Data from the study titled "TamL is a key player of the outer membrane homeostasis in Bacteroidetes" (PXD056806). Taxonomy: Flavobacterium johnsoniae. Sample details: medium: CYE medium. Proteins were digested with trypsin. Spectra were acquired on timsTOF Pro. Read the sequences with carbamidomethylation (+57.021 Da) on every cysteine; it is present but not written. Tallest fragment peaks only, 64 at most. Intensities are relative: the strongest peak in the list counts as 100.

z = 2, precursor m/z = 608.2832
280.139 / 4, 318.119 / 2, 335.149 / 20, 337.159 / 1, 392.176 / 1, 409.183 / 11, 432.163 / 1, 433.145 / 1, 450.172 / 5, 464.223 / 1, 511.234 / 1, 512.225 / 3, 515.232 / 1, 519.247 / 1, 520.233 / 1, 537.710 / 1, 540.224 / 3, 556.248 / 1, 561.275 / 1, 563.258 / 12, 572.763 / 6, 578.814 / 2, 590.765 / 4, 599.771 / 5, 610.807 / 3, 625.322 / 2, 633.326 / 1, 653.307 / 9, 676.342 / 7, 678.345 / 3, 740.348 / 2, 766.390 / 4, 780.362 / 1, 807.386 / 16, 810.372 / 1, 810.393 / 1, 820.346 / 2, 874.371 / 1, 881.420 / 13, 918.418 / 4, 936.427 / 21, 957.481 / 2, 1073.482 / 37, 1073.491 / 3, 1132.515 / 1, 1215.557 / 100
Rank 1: AAHEMILDCR (prob. 0.99)
PTMs: only the fixed ones
Calculated mass: 1214.5536 Da
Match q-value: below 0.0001
Protein match: Glycine dehydrogenase (decarboxylating) (gcvP, A5FMT0)
Residues: 802-811
Observed mass: 1214.552 Da
Identified fragments: 280.139 b3, 318.119 y2-NH3, 335.149 y2, 409.183 b4, 432.163 y3-H2O, 433.145 y3-NH3, 450.172 y3, 511.234 internal-HEMI, 512.225 b9-H2O^2, 540.224 b5, 563.258 y4, 572.763 y9^2, 599.771 precursor-NH3^2, 653.307 b6, 676.342 y5, 766.390 b7, 807.386 y6, 881.420 b8, 918.418 y7-H2O, 936.427 y7, 1073.491 y8, 1215.557 precursor